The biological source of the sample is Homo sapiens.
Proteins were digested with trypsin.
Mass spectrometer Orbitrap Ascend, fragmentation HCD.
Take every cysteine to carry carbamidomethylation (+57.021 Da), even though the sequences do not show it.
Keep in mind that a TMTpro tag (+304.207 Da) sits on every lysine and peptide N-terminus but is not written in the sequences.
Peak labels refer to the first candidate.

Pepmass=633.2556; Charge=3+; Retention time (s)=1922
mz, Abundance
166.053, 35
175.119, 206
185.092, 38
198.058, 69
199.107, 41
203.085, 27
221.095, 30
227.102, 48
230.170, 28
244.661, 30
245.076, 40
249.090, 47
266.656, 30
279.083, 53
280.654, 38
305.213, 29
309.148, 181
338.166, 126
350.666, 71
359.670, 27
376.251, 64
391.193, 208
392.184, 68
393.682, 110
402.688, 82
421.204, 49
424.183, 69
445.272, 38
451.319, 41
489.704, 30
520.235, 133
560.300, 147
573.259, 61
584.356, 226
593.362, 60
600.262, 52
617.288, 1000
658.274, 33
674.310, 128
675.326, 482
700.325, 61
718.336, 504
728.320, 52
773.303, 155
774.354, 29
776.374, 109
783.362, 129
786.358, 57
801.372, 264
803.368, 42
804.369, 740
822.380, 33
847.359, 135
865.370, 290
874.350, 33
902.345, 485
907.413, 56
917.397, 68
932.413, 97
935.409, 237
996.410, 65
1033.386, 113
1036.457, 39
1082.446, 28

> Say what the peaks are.
y5+	617.288
b5-H3PO4+	804.369
y6+	718.336
b5+	902.345
b4-H3PO4+	675.326
y7+	865.370
y7-CH4SO+	801.372
b6-H3PO4+	935.409
y3+	391.193
y1+	175.119
y5++	309.148
b4+	773.303
b3-H3PO4+	560.300
y7-H2O+	847.359
y4+	520.235
b6+	1033.386
y8-CH4SO+	932.413
y6-H2O++	350.666
y7-H2O++	424.183
y8+	996.410
b1+	376.251
y6-H2O+	700.325
int. MM(+15.99)	279.083
y5-NH3+	600.262
int. PE	227.102
int. M(+15.99)T	249.090
int. TP	199.107
int. DE	245.076
b2-H3PO4+	445.272
b3+	658.274
a5+	874.350
y8-H2O++	489.704
int. M(+15.99)T-CO	221.095
whole tag	305.213
b7-H3PO4+	1082.446
y6++	359.670

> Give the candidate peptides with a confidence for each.
AS(+79.97)DDEMM(+15.99)TPESER
Reliability: high